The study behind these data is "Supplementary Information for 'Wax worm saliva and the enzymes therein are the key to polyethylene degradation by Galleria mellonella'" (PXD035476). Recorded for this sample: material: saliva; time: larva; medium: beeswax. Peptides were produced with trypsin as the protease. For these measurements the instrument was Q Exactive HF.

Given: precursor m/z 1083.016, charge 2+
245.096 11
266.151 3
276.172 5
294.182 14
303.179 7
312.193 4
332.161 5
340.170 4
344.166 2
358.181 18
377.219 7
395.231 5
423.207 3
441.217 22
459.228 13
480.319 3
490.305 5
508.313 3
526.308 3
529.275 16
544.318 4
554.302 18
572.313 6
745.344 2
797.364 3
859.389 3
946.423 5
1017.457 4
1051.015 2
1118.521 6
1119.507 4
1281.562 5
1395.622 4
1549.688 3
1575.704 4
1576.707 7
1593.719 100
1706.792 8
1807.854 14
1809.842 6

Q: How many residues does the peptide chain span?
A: A total of 19 residues.

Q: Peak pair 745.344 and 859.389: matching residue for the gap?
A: The gap is 114.045, which matches asparagine (N), residue mass 114.043.

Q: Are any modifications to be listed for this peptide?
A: The answer is yes: oxidation on M1.

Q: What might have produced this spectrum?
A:
  M[Oxidation]PITIPTNYTASNSEPEQR 99%

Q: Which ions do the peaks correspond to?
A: {"245.096": "b2", "294.182": "b3-CH4SO", "303.179": "y2", "312.193": "int. PIT", "340.170": "b3-H2O", "358.181": "b3", "395.231": "b4-CH4SO", "441.217": "b4-H2O", "459.228": "b4", "508.313": "b5-CH4SO", "529.275": "y4", "544.318": "a5", "554.302": "b5-H2O", "572.313": "b5", "745.344": "y6", "797.364": "y14^2", "859.389": "y7", "946.423": "y8", "1017.457": "y9", "1051.015": "precursor-CH4SO^2", "1118.521": "y10", "1281.562": "y11", "1395.622": "y12", "1575.704": "y14-H2O", "1576.707": "y14-NH3", "1593.719": "y14", "1706.792": "y15", "1807.854": "y16"}

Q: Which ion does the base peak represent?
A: The ion at m/z 1593.719 is y14, corresponding to the last 14 residues (PTNYTASNSEPEQR), charge 1+.